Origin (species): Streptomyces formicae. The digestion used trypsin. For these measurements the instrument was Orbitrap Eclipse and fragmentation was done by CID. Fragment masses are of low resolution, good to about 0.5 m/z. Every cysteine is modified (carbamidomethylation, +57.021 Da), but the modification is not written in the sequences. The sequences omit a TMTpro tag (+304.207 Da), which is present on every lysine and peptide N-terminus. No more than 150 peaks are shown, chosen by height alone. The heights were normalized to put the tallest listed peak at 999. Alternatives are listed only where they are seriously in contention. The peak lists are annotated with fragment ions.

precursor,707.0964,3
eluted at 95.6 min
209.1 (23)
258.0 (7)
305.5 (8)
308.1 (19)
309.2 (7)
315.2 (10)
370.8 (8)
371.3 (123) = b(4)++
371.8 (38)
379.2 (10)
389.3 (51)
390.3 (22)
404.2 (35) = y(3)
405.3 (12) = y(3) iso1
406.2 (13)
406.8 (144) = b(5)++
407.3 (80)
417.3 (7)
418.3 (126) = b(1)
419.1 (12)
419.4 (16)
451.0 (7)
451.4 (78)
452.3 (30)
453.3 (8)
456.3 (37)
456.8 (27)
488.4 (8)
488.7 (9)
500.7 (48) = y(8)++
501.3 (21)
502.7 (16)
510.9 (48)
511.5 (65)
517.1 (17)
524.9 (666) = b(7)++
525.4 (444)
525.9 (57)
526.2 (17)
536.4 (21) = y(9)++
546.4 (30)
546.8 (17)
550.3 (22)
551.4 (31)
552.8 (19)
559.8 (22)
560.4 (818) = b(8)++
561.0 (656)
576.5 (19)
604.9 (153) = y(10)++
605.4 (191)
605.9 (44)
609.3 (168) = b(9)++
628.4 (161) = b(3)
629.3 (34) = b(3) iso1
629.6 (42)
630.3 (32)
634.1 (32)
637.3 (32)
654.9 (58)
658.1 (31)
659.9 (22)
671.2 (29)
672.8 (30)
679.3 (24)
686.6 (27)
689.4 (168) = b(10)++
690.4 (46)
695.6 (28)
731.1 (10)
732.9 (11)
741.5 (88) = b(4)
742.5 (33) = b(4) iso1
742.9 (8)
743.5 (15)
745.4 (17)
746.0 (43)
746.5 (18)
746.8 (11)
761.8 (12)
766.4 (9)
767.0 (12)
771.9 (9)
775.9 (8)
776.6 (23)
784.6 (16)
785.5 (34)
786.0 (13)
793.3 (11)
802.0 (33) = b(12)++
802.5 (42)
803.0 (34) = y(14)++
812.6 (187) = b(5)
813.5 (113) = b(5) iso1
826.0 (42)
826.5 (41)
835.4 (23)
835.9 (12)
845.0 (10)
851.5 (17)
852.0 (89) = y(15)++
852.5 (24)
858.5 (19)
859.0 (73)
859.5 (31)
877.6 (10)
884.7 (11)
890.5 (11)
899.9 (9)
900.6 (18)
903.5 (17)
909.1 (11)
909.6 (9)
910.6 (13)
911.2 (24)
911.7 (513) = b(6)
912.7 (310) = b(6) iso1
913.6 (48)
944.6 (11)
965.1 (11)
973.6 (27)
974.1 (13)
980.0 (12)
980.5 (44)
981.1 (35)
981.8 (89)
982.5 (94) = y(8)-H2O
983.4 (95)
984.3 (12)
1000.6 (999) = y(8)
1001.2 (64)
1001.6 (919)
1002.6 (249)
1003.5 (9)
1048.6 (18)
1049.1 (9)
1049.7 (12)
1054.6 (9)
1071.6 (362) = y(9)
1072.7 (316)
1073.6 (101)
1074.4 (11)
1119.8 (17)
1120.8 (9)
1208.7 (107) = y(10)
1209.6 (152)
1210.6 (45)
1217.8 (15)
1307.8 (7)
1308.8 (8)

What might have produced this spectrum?
* IPILAVHAPCLLITQR (0.99)